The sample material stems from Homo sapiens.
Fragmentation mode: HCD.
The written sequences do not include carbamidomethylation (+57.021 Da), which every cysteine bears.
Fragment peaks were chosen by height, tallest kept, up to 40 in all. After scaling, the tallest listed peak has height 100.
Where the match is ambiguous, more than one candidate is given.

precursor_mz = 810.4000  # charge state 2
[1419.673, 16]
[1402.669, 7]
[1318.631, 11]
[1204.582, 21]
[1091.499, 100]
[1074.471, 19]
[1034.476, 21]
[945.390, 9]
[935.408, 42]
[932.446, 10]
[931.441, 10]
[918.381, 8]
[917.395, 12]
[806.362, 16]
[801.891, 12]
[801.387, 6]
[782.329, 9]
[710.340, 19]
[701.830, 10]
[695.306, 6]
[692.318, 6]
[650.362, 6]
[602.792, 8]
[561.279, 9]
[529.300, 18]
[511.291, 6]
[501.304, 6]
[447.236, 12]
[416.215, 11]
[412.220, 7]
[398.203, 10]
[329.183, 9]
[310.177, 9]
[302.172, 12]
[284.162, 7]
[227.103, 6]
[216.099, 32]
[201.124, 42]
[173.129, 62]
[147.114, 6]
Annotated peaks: {"1091.499": "y(9)", "173.129": "a(2)", "201.124": "b(2)", "935.408": "y(7)", "216.099": "internal-TN", "1204.582": "y(10)", "1034.476": "y(8)", "1074.471": "y(9)-NH3", "710.340": "y(12)++", "529.300": "b(5)", "806.362": "y(6)", "1419.673": "y(12)", "302.172": "b(3)", "447.236": "y(3)", "917.395": "y(7)-H2O", "801.891": "precursor-NH3++", "416.215": "b(4)", "1318.631": "y(11)", "398.203": "b(4)-H2O", "701.830": "y(12)-NH3++", "329.183": "internal-TNL", "310.177": "y(2)", "561.279": "y(4)", "918.381": "y(7)-NH3", "602.792": "y(10)++", "284.162": "b(3)-H2O", "501.304": "a(5)", "801.387": "precursor-H2O++", "511.291": "b(5)-H2O", "147.114": "y(1)", "692.318": "y(5)"}
Assignment: TVTNLGVENMNHYK
Probability: 99%
PTMs: none; Monoisotopic mass: 1618.7773 Da; Intensity explained: 89%; Protein: Tyrosine-protein phosphatase non-receptor type 9 (PTPN9, P43378); Position in protein: 430-443; Taxon: Homo sapiens; Precursor neutral mass: 1618.785 Da; Order not shown by the fragments: T1-V2